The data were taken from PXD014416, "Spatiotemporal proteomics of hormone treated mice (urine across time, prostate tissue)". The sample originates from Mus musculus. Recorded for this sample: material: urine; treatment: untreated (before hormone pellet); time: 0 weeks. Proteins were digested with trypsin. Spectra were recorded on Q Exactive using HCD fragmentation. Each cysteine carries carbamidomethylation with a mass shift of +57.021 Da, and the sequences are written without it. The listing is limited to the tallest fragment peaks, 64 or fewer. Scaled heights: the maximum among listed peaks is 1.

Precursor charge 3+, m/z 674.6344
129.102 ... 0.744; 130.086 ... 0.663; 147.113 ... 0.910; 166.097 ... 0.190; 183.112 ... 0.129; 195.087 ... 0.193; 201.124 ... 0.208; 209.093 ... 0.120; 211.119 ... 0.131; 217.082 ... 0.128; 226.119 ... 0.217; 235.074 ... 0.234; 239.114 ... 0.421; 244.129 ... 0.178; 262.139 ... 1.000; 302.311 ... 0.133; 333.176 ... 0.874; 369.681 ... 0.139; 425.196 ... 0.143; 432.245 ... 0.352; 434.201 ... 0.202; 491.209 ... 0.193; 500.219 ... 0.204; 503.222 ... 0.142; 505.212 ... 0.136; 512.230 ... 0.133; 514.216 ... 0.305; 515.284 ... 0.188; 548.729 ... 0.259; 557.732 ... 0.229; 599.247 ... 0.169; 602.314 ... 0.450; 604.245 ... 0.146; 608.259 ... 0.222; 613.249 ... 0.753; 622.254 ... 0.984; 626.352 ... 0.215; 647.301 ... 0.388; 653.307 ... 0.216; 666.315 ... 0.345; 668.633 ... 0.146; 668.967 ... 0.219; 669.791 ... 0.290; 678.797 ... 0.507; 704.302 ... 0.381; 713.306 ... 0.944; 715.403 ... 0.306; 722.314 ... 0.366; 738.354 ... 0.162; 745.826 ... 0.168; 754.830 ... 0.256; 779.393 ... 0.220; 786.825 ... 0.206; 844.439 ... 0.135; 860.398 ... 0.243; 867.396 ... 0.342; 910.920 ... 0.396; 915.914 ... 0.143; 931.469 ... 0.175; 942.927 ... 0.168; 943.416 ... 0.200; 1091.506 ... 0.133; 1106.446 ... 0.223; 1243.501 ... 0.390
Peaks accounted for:
y1	147.113
y2	262.139
y3	333.176
y4	432.245
y6	666.315
y7	779.393
y16++	942.927
b2	239.114
b6	738.354
b6++	369.681
b7	867.396
b7++	434.201
b8++	514.216
b9++	557.732
b10	1243.501
b10++	622.254
b11++	678.797
b12++	722.314
y1-H2O	129.102
y1-NH3	130.086
y2-H2O	244.129
y5-CH4SO	515.284
y6-CH4SO	602.314
y7-CH4SO	715.403
y8-CH4SO	844.439
y9-CH4SO	931.469
y10-CH4SO	1091.506
y16-CH4SO++	910.920
b7-H2O++	425.196
b8-H2O++	505.212
b9-H2O++	548.729
b10-H2O++	613.249
b11-H2O++	669.791
b12-H2O++	713.306
b13-H2O++	786.825
a2	211.119
precursor-H2O+++	668.633
internal TV-H2O	183.112
internal TV	201.124
internal SE	217.082
internal SM[+15.9949]	235.074
precursor-H2O+++ 13C	668.967
Peptide call: HTVRDEECSELSM[+15.9949]VADK (confident)
Mods: oxidation on M13; Chemical formula: C80H132N24O33S2; Calculated mass: 2020.8830 Da; Error: -0.8 ppm; Explained intensity: 77%; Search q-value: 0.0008; Observed mass: 2020.881 Da; Termini: one end was not made by the enzyme; Order not fixed by the main ion series: V3-E6